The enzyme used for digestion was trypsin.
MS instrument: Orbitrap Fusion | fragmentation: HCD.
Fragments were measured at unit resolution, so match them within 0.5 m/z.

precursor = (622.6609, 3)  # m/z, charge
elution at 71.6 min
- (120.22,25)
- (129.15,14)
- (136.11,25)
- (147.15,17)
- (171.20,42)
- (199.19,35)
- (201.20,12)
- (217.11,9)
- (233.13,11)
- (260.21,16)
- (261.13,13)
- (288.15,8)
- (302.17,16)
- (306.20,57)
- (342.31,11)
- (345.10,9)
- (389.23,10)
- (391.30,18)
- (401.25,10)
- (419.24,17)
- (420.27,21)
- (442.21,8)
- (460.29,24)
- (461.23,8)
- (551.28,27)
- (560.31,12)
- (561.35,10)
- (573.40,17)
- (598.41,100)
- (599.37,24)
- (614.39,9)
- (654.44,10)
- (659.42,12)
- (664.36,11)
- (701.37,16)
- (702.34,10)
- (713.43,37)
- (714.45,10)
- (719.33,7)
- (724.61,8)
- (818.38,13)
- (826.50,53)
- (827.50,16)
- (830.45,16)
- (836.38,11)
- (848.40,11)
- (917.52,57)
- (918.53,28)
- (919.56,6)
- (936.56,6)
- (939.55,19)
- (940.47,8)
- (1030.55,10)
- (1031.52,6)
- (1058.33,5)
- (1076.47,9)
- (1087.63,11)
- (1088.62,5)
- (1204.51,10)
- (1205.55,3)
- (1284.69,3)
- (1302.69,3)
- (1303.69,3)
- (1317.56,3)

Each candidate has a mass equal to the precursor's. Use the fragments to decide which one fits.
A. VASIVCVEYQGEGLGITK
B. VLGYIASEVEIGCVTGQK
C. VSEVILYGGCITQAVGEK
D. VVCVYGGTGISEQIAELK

Result: D, VVCVYGGTGISEQIAELK. b and y ions matched in the spectrum: 4 for A, 3 for B, 3 for C and 15 for D.

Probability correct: 0.99
Peak annotations:
y1-H2O: 129.15
immonium Y: 136.11
y1: 147.15
a2: 171.20
b2: 199.19
y2: 260.21
b3: 302.17
y3: 389.23
b4: 401.25
y4-H2O: 442.21
y4: 460.29
y4 M+1: 461.23
y5: 573.40
y12-H2O(2+): 614.39
y6: 701.37
y14-H2O(2+): 724.61
b9-H2O: 818.38
y7: 830.45
b9: 836.38
y8: 917.52
y8 M+1: 918.53
y9: 1030.55
y9 M+1: 1031.52
y10: 1087.63
y10 M+1: 1088.62
y13-H2O: 1284.69
y13: 1302.69
y13 M+1: 1303.69